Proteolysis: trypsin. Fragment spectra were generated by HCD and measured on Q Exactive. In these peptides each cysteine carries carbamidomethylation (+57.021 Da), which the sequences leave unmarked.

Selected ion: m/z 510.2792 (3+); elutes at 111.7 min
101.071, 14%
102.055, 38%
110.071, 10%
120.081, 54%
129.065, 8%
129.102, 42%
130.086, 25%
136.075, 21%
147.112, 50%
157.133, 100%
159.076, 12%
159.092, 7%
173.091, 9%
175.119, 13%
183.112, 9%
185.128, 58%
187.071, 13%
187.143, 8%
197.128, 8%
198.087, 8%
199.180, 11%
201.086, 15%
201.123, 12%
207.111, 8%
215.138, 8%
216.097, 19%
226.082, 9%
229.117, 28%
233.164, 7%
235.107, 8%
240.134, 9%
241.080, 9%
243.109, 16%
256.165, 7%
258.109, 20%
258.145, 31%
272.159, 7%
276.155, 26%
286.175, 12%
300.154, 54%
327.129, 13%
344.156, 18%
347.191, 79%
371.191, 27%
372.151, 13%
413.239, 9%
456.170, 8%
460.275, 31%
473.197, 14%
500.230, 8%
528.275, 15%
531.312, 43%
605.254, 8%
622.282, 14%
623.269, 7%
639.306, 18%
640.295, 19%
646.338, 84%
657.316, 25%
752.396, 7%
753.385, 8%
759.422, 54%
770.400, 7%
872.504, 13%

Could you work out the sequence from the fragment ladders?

Precursor (3+) at m/z 510.2792: neutral mass 1527.816 Da.

y ladder, starting at 19.018 for water plus a proton, read from the C-terminus:
y1 147.112: +128.094 = K
y2 276.155: +129.043 = E
y3 347.191: +71.036 = A
y4 460.275: +113.084 = L/I
y5 531.312: +71.037 = A
y6 646.338: +115.026 = D
y7 759.422: +113.084 = L/I
y8 872.504: +113.082 = L/I
Difference between MH+ and the last y ion: 656.32 = unidentified residues

b-ion series, N-terminus onward, starting at 1.007 (a proton):
b2 185.128: +184.121 = perhaps A + L/I (order unknown)
b3 286.175: +101.047 = T
b5 528.275: +242.100 = perhaps N + Q (order unknown)
b6 657.316: +129.041 = E
b7 770.400: +113.084 = L/I

What the steps support is <184.121>T<242.100>ELLDALAEK; they leave the rest open. L = Leu or Ile.

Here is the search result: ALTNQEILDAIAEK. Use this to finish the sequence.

The gap of 184.121 is AL, calculated 184.121.
The gap of 242.100 is NQ, calculated 242.102.
Whole peptide: calculated 1527.814 Da, measured 1527.816.

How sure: firm
Fragment ions:
imm Q 101.071
imm E 102.055
y1-H2O 129.102
y1-NH3 130.086
y1 147.112
a2 157.133
int. DA-CO 159.076
int. AE-CO 173.091
b2 185.128
int. DA 187.071
int. LT-CO 187.143
int. LT-H2O 197.128
int. TN-H2O 198.087
int. AE 201.086
int. LD-CO 201.123
int. LT 215.138
int. TN 216.097
int. LD 229.117
int. NQ 243.109
int. AIA 256.165
int. QE 258.109
y2-H2O 258.145
y2 276.155
b3 286.175
int. LDA 300.154
int. TNQ 344.156
y3 347.191
int. QEI 371.191
int. NQE 372.151
int. ILDA 413.239
y4 460.275
int. TNQE 473.197
b5 528.275
y5 531.312
b6-H2O 639.306
b6-NH3 640.295
y6 646.338
b6 657.316
b7-H2O 752.396
y7 759.422
b7 770.400
y8 872.504